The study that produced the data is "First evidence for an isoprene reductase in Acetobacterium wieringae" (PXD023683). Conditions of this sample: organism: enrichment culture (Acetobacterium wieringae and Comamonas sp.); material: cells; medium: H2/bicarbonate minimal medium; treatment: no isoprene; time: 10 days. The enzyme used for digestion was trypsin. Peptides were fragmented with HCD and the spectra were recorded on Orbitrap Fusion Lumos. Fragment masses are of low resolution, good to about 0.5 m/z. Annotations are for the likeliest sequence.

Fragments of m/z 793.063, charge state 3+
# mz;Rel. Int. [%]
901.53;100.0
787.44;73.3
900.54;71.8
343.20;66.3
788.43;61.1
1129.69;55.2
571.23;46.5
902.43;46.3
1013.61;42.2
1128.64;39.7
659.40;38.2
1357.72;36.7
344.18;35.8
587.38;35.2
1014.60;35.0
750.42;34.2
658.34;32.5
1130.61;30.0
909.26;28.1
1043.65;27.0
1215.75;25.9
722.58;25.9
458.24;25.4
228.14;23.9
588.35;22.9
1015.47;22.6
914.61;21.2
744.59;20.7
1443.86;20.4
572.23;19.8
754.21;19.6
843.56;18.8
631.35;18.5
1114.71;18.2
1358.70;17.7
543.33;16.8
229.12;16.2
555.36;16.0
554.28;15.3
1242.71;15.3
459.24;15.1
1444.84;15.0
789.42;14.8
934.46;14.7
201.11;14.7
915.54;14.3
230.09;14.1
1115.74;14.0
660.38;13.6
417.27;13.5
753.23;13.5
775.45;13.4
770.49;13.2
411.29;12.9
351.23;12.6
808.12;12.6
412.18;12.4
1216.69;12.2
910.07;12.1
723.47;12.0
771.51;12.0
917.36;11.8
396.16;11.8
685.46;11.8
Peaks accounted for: 631.35 is y5; 744.59 is y6 +I; 843.56 is y7 +V; 914.61 is y8 +A; 1043.65 is y9 +E; 1114.71 is y10 +A; 1215.75 is y11 +T; 1443.86 is y13 +PM; 722.58 is y13²⁺; 808.12 is y15²⁺ +GN; 909.26 is y17²⁺ +SN(+0.98); 750.42 is y21³⁺; 934.46 is b9; 770.49 is y14-H2O²⁺; 396.16 is b4-H2O; 543.33 is b5-H2O; 917.36 is b9-NH3; 787.44 is parent-H2O³⁺; 915.54 is y8 iso1; 1115.74 is y10 iso1; 1216.69 is y11 iso1; 1444.84 is y13 iso1
Top candidate: EGINFSN(+0.98)GNPMTAEAVIENLKK - moderate; EGINFSNGN(+0.98)PMTAEAVIENLKK - very low
The site of the modification is ambiguous.